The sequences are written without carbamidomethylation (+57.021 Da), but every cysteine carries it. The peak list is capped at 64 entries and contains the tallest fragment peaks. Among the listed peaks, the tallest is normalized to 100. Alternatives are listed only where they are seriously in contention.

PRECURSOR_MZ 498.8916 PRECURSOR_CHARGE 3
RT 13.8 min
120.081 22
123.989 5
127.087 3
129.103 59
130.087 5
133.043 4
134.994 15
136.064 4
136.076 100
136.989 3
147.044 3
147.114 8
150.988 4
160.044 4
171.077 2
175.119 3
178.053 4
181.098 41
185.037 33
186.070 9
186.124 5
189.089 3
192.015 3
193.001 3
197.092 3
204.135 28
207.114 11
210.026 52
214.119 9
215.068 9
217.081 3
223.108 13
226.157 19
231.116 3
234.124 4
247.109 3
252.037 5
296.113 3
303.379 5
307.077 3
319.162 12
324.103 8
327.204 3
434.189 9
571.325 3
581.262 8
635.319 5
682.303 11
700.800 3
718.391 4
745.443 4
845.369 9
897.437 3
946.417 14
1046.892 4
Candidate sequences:
  YCPKTYTFDDGK [firm, 99%]
Calculated mass: 1493.6497 Da
Precursor error: +2.2 ppm
Intensity explained: 50%
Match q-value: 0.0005
Identified fragments: 136.076: immonium Y; 129.103: y1-H2O; 204.135: y2; 120.081: immonium F; 946.417: y8; 319.162: y3; 682.303: y6; 434.189: y4; 845.369: y7; 147.114: y1; 324.103: b2; 581.262: y5; 130.087: y1-NH3; 186.124: y2-H2O; 133.043: immonium C(cam); 327.204: internal PKT

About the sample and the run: Enzyme: trypsin. Instrument = Q Exactive HF; fragmentation = HCD.